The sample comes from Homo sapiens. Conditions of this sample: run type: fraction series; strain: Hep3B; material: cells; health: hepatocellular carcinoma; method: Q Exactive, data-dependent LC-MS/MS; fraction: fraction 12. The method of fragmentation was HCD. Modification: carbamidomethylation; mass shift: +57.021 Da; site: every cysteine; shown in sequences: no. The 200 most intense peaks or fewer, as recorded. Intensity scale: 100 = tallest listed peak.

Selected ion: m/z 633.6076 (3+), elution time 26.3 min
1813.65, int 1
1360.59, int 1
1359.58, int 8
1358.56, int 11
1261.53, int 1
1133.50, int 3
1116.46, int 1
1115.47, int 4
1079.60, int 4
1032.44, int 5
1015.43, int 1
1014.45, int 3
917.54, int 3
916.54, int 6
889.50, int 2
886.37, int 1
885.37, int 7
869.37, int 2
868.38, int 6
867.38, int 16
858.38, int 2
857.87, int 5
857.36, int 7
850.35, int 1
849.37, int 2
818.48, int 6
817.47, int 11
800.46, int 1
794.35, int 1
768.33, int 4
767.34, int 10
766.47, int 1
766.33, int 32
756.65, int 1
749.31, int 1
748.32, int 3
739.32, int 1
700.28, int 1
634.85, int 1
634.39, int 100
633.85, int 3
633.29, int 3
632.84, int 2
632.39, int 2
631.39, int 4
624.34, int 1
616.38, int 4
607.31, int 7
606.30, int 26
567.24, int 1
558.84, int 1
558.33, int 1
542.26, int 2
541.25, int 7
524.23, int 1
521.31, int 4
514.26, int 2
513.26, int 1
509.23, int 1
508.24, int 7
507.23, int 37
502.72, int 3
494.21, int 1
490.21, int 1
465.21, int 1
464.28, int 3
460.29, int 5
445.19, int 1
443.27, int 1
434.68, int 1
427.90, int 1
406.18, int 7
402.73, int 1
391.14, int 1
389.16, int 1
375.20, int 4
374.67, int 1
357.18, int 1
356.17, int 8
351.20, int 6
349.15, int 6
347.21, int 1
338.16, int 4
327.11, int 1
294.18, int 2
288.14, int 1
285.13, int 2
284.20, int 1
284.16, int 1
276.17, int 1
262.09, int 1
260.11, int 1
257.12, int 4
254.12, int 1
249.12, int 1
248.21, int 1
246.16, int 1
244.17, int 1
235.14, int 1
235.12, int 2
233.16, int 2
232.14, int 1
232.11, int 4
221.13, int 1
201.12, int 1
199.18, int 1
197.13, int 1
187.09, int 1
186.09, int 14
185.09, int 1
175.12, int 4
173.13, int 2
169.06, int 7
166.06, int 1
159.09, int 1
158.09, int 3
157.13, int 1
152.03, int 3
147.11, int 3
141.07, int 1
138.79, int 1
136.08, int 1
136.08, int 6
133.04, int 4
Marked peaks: 175.12 = y1; 246.16 = y2; 406.18 = y3; 507.23 = y4; 254.12 = y4++; 606.30 = y5; 766.33 = y6; 867.38 = y7; 1014.45 = y8; 1261.53 = y10; 1358.56 = y11; 748.32 = y12++; 857.36 = y14++; 186.09 = b2; 257.12 = b3; 541.25 = b5; 885.37 = b8; 1032.44 = b9; 1133.50 = b10; 567.24 = b10++; 389.16 = y3-NH3; 490.21 = y4-NH3; 374.67 = y6-H2O++; 849.37 = y7-H2O; 850.35 = y7-NH3; 739.32 = y12-H2O++; 169.06 = b2-NH3; 524.23 = b5-NH3; 434.68 = b8-NH3++; 1115.47 = b10-H2O; 1116.46 = b10-NH3; 158.09 = a2; 513.26 = a5; 173.13 = int. VT-CO; 185.09 = int. PS; 201.12 = int. VT; 221.13 = int. FT-CO; 232.11 = int. CV-CO; 235.12 = int. HP; 249.12 = int. FT; 260.11 = int. CV; 262.09 = int. TC; 285.13 = int. FH; 356.17 = int. AFH; 133.04 = Imm-C(cam); 187.09 = b2 13C; 357.18 = int. AFH 13C; 508.24 = y4 13C; 542.26 = b5 13C; 607.31 = y5 13C; 767.34 = y6 13C; 768.33 = y6 13C2; 857.87 = y14++ 13C; 858.38 = y14++ 13C2; 868.38 = y7 13C; 886.37 = b8 13C; 1359.58 = y11 13C; 1360.59 = y11 13C2
Interpretation: GQAFHPSCFTCVTCAR
Match probability: 0.99
Precursor mass error: -0.6 ppm | Protein match: Filamin-binding LIM protein 1 (FBLIM1, Q8WUP2) | Residues: 259-274 | Taxon: Homo sapiens | Precursor neutral mass: 1897.801 Da